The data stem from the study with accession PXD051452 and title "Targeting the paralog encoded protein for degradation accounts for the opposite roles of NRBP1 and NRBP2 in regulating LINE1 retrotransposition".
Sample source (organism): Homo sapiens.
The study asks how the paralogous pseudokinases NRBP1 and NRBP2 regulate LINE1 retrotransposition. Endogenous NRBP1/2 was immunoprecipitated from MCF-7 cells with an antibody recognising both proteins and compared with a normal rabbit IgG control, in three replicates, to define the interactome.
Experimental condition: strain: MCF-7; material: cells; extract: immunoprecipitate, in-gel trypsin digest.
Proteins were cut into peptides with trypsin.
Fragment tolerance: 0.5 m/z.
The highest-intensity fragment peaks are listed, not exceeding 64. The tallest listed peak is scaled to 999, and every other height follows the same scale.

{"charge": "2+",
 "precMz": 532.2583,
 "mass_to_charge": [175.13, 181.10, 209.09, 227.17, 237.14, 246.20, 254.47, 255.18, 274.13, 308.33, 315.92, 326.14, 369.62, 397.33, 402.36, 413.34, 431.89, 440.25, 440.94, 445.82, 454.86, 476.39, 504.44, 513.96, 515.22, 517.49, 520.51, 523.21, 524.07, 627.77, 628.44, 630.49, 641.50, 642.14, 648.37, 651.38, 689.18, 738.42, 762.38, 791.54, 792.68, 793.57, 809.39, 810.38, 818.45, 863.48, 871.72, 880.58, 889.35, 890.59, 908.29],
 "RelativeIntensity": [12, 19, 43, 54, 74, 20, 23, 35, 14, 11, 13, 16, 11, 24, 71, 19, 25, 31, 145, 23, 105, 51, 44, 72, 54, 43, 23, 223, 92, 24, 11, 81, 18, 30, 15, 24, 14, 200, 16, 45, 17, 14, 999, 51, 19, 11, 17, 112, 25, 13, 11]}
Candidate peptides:
1) (+42.01)-LVASM(+15.99)EEAR [favoured]
Annotation:
227.17: a2
237.14: b2-H2O
246.20: y2
255.18: b2
454.86: y8 2+
504.44: y4
523.21: precursor-H2O 2+
651.38: y5
738.42: y6
809.39: y7
810.38: y7 13C
889.35: b8